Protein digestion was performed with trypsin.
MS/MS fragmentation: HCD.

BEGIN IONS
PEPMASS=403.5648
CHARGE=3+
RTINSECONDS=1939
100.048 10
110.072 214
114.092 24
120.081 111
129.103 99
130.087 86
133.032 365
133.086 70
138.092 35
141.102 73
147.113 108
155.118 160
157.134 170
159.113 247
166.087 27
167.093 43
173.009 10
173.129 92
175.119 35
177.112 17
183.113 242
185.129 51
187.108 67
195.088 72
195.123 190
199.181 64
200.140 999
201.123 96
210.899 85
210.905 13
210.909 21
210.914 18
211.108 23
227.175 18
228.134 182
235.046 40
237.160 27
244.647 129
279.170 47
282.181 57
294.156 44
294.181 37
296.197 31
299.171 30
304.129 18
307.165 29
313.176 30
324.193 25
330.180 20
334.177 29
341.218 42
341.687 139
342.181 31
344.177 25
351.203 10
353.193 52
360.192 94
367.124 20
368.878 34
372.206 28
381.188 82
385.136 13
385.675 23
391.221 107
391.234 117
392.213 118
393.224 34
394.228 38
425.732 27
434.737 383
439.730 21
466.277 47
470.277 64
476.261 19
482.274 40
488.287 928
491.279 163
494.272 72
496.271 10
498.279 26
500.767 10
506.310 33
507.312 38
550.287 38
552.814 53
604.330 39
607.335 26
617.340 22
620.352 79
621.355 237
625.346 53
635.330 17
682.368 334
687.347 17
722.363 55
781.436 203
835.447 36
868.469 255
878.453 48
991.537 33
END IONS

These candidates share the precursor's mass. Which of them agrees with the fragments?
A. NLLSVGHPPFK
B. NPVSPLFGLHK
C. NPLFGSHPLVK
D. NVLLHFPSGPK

(A)

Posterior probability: 0.99
Peaks accounted for:
| m/z | ion |
|---|---|
| 110.072 | immonium H |
| 120.081 | immonium F |
| 129.103 | y1-H2O |
| 130.087 | y1-NH3 |
| 147.113 | y1 |
| 159.113 | internal SV-CO |
| 167.093 | internal GH-CO |
| 173.129 | internal LS-CO |
| 183.113 | internal LS-H2O |
| 187.108 | internal SV |
| 195.088 | internal GH |
| 199.181 | internal LL-CO |
| 200.140 | a2 |
| 201.123 | internal LS |
| 211.108 | b2-NH3 |
| 227.175 | internal LL |
| 228.134 | b2 |
| 244.647 | y4++ |
| 294.156 | internal VGH |
| 294.181 | y2 |
| 313.176 | y5++ |
| 324.193 | b3-NH3 |
| 341.218 | b3 |
| 341.687 | y6++ |
| 342.181 | internal PPF |
| 381.188 | internal SVGH |
| 391.221 | y7++ |
| 391.234 | y3 |
| 425.732 | y8-H2O++ |
| 434.737 | y8++ |
| 470.277 | y4-H2O |
| 482.274 | y9-H2O++ |
| 488.287 | y4 |
| 491.279 | y9++ |
| 625.346 | y5 |
| 682.368 | y6 |
| 781.436 | y7 |
| 868.469 | y8 |